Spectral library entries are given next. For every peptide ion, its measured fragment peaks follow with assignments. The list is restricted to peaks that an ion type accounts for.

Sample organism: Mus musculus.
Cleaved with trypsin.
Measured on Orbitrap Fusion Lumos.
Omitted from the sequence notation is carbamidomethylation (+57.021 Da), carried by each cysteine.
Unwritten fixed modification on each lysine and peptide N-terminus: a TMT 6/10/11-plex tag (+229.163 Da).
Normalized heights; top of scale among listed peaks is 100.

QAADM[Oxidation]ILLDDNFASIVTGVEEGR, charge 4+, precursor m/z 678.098
120.08 = 35 F immonium
158.09 = 8 y1-NH3
159.08 = 6 AS internal
173.13 = 10 SI-CO internal
175.12 = 17 y1
201.12 = 9 SI internal
229.12 = 6 LD internal
230.08 = 7 DN internal
230.17 = 11 tag ion
231.06 = 4 DD internal
232.14 = 22 y2
259.09 = 5 EE internal
263.07 = 10 DM[Oxidation] internal
334.11 = 5 ADM[Oxidation] internal
345.10 = 6 DDN internal
358.23 = 11 b1
361.18 = 14 y3
429.27 = 20 b2
457.23 = 5 LLDD internal
458.19 = 7 LDDN internal
490.23 = 15 y4
492.17 = 8 DDNF internal
500.30 = 20 b3
589.29 = 10 y5
615.33 = 76 b4
646.32 = 49 y6
698.37 = 20 b5-CH4SO
747.36 = 60 y7
762.37 = 100 b5
811.45 = 10 b6-CH4SO
846.43 = 41 y8
875.45 = 50 b6
924.54 = 6 b7-CH4SO
959.52 = 7 y9
988.53 = 21 b7
1037.62 = 7 b8-CH4SO
1046.55 = 20 y10
1117.58 = 14 y11
1264.65 = 6 y12
Estimated confidence: confident, 99%

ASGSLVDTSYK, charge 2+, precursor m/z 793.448
136.08 = 4 Y immonium
230.17 = 100 tag ion
273.21 = 13 a1
301.21 = 18 b1
376.28 = 31 y1
388.24 = 4 b2
445.26 = 4 b3
504.30 = 5 a4
532.29 = 16 b4
539.34 = 7 y2
617.38 = 10 a5
626.37 = 7 y3
645.38 = 14 b5
727.42 = 17 y4
744.45 = 6 b6
842.45 = 6 y5
859.47 = 21 b7
941.52 = 3 y6
1285.68 = 3 y10
Estimated confidence: confident, 99%

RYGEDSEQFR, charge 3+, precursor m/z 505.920
120.08 = 45 F immonium
136.08 = 70 Y immonium
158.09 = 34 y1-NH3
175.12 = 100 y1
193.64 = 12 b1++
230.17 = 87 tag ion
305.16 = 11 y2-NH3
322.19 = 17 y2
368.20 = 10 b4++
425.72 = 57 b5++
433.22 = 10 y3-NH3
450.25 = 27 y3
469.23 = 19 b6++
532.31 = 15 b2-NH3
533.75 = 18 b7++
589.33 = 28 b3-NH3
597.78 = 11 b8++
598.29 = 11 b8++ isotope
666.32 = 37 y5
718.37 = 11 b4-NH3
781.35 = 10 y6
833.40 = 11 b5-NH3
850.43 = 11 b5
Estimated confidence: confident, 99%

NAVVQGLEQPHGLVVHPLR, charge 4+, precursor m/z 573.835
143.12 = 9 AV-CO internal
158.09 = 3 y1-NH3
171.11 = 5 AV internal
175.12 = 18 y1
183.15 = 3 PL-CO internal
186.09 = 4 QG internal
195.09 = 4 HG internal
207.12 = 8 PH-CO internal
211.14 = 3 PL internal
228.13 = 5 VQ internal
230.17 = 18 tag ion
235.12 = 18 PH internal
240.10 = 6 EQ-H2O internal
243.13 = 3 LE internal
258.11 = 4 EQ internal
282.15 = 4 GLE-H2O internal
288.20 = 3 y2
292.14 = 3 PHG internal
300.16 = 3 GLE internal
316.22 = 3 a1
344.21 = 24 b1
368.23 = 8 y3-NH3
385.26 = 30 y3
387.26 = 23 a2
405.23 = 3 PHGL internal
415.25 = 100 b2
486.32 = 16 a3
504.29 = 4 PHGLV internal
505.29 = 3 y4-NH3
514.32 = 96 b3
522.32 = 13 y4
562.84 = 4 y10++
585.39 = 3 a4
603.36 = 4 PHGLVV internal
613.39 = 28 b4
618.36 = 3 y11-NH3++
621.38 = 9 y5
720.45 = 11 y6
741.45 = 4 b5
798.47 = 10 b6
833.54 = 7 y7
890.56 = 38 y8
1027.62 = 11 y9
1107.65 = 3 y10-NH3
1124.67 = 31 y10
1252.73 = 3 y11
Estimated confidence: confident, 99%

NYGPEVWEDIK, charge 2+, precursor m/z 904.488
230.17 = 100 tag ion
316.22 = 10 a1
344.21 = 39 b1
376.28 = 34 y1
489.36 = 42 y2
604.39 = 17 y3
1204.59 = 2 b8
1319.61 = 4 b9
1320.61 = 4 b9 isotope
Estimated confidence: confident, 98%